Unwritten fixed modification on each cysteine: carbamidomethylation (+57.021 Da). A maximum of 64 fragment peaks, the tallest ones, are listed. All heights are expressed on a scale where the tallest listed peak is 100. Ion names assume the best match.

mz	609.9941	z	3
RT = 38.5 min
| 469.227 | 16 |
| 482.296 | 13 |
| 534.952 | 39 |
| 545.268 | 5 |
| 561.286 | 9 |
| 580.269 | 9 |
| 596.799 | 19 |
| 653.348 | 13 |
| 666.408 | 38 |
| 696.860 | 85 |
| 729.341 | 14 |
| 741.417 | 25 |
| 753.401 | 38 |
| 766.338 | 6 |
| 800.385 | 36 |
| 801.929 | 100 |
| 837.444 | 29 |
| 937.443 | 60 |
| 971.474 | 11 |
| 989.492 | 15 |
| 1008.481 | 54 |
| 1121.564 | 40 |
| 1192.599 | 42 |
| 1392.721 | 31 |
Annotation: y7 729.341, y8 +A 800.385, y9 +H 937.443, y9^2 469.227, y10 +A 1008.481, y11 +L 1121.564, y11^2 561.286, y12 +A 1192.599, y12^2 596.799, y13^2 +L 653.348, y14 +S 1392.721, y14^2 696.860, y15^2 +L 753.401, y16^2 +P 801.929, y17^2 +A 837.444, internal PLSLA 482.296
Likeliest peptide: GPAPLSLALAHADID[Dehydrated]EAGK
ID confidence: uncertain, 45%
Lower-ranked matches: GPAPLSLALAHAD[Dehydrated]IDEAGK [uncertain, 40%]
The peaks do not settle the modification site.
Observed mass: 1826.960 Da

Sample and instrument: The sample derives from Arabidopsis thaliana. The sample: strain: Col-0; time: 2.5 weeks growth; medium: soil, 16 hour photoperiod. Proteolytic enzyme: trypsin. Instrument of acquisition: Q Exactive.